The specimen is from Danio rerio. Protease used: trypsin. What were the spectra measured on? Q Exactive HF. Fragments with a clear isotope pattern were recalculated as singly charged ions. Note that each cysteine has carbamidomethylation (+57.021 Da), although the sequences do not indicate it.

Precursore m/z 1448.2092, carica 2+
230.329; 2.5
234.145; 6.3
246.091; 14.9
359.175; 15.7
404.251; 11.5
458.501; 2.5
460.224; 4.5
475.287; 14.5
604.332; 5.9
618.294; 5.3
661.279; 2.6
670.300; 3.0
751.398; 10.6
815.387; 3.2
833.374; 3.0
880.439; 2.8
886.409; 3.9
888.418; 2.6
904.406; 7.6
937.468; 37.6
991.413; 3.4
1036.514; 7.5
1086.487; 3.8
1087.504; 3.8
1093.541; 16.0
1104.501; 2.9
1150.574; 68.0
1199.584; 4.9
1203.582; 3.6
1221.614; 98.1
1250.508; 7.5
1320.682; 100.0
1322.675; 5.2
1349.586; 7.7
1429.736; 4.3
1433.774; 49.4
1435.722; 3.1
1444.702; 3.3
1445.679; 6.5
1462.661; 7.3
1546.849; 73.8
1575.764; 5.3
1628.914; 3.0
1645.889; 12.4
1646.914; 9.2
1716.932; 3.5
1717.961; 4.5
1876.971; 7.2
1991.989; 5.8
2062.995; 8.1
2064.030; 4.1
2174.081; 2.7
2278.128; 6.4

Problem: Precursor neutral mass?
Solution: From (m/z − 1.00728) × 2 we get 2894.404 Da.

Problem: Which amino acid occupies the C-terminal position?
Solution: The residue is lysine (K).

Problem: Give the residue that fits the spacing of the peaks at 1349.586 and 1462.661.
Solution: The gap equals 113.075 and corresponds to leucine or isoleucine (L/I), which has a residue mass of 113.084.

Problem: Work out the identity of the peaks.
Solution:
y2 234.145
y4 404.251
y5 475.287
y6 604.332
y7 751.398
y8 880.439
y9 937.468
y10 1036.514
y11 1093.541
y12 1150.574
y13 1221.614
y14 1320.682
y15 1433.774
y16 1546.849
y17 1645.889
y18 1716.932
y19 1876.971
y20 1991.989
y23 2278.128
b2 246.091
b3 359.175
b4 460.224
b6 618.294
b8 833.374
b9 904.406
b12 1250.508
b13 1349.586
b14 1462.661
b15 1575.764
y13-H2O 1203.582
y17-NH3 1628.914
y22-NH3 2174.081
b8-H2O 815.387
b9-H2O 886.409

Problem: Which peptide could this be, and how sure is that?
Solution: NMITGTSQADCAVLIVAGGVGEFEAGISK
How sure: high, 99%

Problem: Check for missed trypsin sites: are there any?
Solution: None present.